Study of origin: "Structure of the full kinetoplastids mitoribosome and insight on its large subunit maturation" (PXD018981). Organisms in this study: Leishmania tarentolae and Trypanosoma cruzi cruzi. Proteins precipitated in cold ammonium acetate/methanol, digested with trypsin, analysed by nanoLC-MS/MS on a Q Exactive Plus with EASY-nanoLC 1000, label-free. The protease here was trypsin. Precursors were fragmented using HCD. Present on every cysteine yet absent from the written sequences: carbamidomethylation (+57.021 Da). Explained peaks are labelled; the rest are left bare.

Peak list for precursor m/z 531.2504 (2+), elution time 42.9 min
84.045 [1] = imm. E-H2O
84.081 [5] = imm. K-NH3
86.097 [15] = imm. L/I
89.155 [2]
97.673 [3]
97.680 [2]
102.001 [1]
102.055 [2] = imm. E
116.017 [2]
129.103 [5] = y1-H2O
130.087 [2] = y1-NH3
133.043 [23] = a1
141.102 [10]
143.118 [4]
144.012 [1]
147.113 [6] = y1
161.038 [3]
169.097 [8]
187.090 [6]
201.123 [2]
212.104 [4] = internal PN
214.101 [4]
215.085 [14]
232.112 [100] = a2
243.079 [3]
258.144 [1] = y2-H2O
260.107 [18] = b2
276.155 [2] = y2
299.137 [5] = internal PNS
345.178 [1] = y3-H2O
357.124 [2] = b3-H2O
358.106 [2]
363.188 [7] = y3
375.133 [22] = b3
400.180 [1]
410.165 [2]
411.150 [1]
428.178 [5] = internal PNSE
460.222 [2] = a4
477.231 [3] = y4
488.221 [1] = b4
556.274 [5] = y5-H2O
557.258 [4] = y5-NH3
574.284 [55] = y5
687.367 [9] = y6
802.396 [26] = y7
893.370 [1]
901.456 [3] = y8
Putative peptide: CVDIPNSEK
Assignment confidence: near certain
Lower-ranked matches: n/a
Chemical formula: C43H72N12O17S
Organism: Leishmania tarentolae
Precursor neutral mass: 1060.486 Da
Order not shown by the fragments: none